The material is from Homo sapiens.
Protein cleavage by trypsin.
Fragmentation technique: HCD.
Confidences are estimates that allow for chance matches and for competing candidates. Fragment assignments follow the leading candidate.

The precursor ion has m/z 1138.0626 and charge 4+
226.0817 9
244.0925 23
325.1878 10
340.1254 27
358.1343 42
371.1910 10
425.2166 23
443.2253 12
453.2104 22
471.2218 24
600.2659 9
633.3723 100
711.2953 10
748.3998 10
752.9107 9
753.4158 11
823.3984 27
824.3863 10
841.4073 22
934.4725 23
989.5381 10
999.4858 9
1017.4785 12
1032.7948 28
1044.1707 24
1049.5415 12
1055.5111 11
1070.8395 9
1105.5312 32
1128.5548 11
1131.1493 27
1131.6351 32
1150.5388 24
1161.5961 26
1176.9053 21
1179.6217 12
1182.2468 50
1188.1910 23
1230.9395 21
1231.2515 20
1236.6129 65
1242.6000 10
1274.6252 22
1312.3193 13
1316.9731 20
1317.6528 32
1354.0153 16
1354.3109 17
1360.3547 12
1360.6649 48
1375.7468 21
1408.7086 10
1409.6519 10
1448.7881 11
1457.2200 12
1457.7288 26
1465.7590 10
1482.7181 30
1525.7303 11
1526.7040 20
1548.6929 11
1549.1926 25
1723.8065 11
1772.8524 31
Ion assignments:
y5: 633.3723
y6 +D: 748.3998
y7 +W: 934.4725
y9 +NI: 1161.5961
y25²⁺: 1408.7086
y27²⁺ +SF: 1525.7303
y27³⁺: 1017.4785
y32²⁺: 1772.8524
y32³⁺: 1182.2468
y33³⁺ +Y: 1236.6129
y35³⁺ +QI: 1316.9731
b2 +EN: 244.0925
b3 +N: 358.1343
b4 +I: 471.2218
b5 +E: 600.2659
b7 +QI: 841.4073
y23-NH3²⁺: 1274.6252
b2-H2O: 226.0817
b3-H2O: 340.1254
b4-H2O: 453.2104
b6-NH3: 711.2953
b7-H2O: 823.3984
b7-NH3: 824.3863
a4: 443.2253
int. IEQ: 371.1910
Shortlist:
- ENNIEQIYPVNAISFHNIHNTFATGGSDGFVNIWDPFNKK isolated at M+1 [fairly confident]
Modifications: none; Intensity explained: 47%; Backbone bonds with an ion: 12 of 39